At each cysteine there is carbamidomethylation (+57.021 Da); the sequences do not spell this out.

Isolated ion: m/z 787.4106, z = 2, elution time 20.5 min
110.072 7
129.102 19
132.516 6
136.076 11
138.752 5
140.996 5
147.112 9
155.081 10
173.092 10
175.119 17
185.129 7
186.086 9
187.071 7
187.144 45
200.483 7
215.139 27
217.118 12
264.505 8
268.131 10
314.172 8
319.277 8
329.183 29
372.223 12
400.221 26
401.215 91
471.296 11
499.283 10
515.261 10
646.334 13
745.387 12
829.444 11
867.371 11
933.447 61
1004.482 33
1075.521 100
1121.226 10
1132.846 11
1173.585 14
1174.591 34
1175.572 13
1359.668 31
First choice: TINAVAAGMTKDPER (fairly confident, 90%)
Modifications: none
Formula: C65H112N20O23S
Monoisotopic mass: 1572.7930 Da
Mass error: +8.7 ppm
Share of listed intensity explained: 71%
Bond coverage: 9 of 14
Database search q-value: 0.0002
Protein: ABC transporter, substrate-binding protein, family 3 (ANACAC_03043, B0MHT1)
Location: 91-105
Protein's organism: Anaerostipes caccae
Peak assignments: 175.12 y(1); 401.22 y(3); 745.39 y(6); 933.45 y(8); 1004.48 y(9); 1075.52 y(10); 1174.59 y(11); 1359.67 y(13); 215.14 b(2); 329.18 b(3); 400.22 b(4); 499.28 b(5); 1173.59 b(12); 187.14 a(2); 372.22 a(4); 471.30 a(5); 186.09 int. NA

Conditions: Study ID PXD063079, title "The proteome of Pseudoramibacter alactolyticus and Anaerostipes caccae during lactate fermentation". Species in the dataset: Anaerostipes caccae and Pseudoramibacter alactolyticus. The sample: material: cells; time: mid-exponential phase. Protease used: trypsin. Mass spectrometer Q Exactive, fragmentation HCD.